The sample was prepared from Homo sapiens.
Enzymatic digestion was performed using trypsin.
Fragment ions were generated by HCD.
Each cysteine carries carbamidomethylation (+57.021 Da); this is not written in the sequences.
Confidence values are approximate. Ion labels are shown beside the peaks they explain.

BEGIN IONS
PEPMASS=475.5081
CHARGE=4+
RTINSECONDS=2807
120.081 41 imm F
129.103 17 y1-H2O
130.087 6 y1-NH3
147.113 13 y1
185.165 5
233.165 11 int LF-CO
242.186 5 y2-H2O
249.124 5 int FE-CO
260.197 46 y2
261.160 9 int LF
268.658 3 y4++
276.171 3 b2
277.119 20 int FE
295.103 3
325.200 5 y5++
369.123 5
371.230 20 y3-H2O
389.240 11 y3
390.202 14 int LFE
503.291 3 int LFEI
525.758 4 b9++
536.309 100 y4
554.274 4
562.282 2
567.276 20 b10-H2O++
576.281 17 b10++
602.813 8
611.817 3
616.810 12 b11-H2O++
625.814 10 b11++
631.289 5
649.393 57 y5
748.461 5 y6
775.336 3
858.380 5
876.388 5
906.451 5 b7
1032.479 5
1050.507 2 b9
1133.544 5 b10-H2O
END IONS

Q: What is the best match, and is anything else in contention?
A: FKIRDMDSGTVLFEIK
Confidence: secure

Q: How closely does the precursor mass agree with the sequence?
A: Calc. m/z 475.5066, error +3.2 ppm.

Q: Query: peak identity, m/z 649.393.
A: The signal at m/z 649.393 corresponds to y5, namely the last 5 residues (LFEIK), charge 1+.

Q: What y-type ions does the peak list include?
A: y1, y2, y3, y4, y5 and y6.

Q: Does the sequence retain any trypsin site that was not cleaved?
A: 2 skipped, after K2 and R4.